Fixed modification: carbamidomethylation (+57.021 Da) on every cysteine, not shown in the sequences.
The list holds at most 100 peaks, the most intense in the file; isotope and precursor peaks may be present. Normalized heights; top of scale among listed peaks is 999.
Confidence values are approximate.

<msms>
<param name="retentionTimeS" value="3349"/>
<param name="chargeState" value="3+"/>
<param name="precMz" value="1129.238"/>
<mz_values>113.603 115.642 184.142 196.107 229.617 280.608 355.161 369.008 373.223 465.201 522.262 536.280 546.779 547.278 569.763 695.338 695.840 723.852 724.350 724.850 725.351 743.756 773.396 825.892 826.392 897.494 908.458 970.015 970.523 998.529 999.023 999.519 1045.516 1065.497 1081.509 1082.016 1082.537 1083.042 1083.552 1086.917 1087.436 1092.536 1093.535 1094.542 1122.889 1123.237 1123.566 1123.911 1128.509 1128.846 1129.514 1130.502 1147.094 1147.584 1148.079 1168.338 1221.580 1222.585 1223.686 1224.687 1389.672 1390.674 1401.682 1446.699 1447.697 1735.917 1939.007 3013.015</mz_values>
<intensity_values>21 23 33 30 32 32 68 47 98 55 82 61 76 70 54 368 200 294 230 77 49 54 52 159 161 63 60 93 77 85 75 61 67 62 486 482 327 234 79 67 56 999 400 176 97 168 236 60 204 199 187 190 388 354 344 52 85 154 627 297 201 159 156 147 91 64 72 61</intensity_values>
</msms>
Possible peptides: {"LENLLLVHYQPGGTAQGFGPAEPSPTSSYPTR selected as M+1": "90%"}
PTMs: none
Monoisotopic mass: 3383.6786 Da
Cleavages seen: 10 of 31
Protein match: Inactive tyrosine-protein kinase PEAK1 (PEAK1, Q9H792)
Protein positions: 1519-1550
Peak annotations: int(GPAE) at 355.161 | y3+ at 373.223 | y4+ at 536.280 | y10++ at 546.779 | y10++ isotope at 547.278 | y13++ at 695.338 | y13++ isotope at 695.840 | y14++ at 723.852 | y14++ isotope at 724.350 | y14++ 2nd isotope at 724.850 | y14++ 3rd isotope at 725.351 | y16++ at 825.892 | y16++ isotope at 826.392 | y8+ at 908.458 | b18++ at 970.015 | b18++ isotope at 970.523 | b19++ at 998.529 | b19++ isotope at 999.023 | b19++ 2nd isotope at 999.519 | y22++ at 1081.509 | y22++ isotope at 1082.016 | y10+ at 1092.536 | y10+ isotope at 1093.535 | y10+ 2nd isotope at 1094.542 | p-H2O+++ at 1122.889 | b22++ at 1147.094 | y11+ at 1221.580 | y11+ isotope at 1222.585 | b10+ at 1223.686 | b10+ isotope at 1224.687 | y13+ at 1389.672 | y13+ isotope at 1390.674 | y27++ at 1401.682 | y14+ at 1446.699 | y14+ isotope at 1447.697 | b18+ at 1939.007

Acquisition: The sample under study is from Homo sapiens. Protease used: trypsin. Fragmented by HCD.